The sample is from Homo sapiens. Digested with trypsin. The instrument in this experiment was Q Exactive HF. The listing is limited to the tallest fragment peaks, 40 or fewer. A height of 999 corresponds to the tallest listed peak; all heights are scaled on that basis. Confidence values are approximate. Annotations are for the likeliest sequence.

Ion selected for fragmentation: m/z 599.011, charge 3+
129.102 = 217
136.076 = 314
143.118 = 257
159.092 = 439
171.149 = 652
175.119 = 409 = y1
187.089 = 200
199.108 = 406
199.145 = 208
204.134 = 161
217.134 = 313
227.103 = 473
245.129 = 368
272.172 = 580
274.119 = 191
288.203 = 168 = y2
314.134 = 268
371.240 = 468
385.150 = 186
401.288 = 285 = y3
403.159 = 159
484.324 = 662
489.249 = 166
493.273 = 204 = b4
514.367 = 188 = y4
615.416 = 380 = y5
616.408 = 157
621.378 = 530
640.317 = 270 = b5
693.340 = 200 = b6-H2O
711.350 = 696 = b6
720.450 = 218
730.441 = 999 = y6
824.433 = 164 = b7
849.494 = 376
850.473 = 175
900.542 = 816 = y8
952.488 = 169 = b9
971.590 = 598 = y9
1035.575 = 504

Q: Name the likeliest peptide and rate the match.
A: EHLLM[+15.9949]ALAGIDTLLIR
How sure: 99%

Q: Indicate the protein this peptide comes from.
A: Basement membrane-specific heparan sulfate proteoglycan core protein (HSPG2, P98160), residues 1075 to 1090.

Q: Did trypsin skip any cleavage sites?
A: It has none.

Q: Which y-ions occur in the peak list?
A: y1, y2, y3, y4, y5, y6, y8 and y9.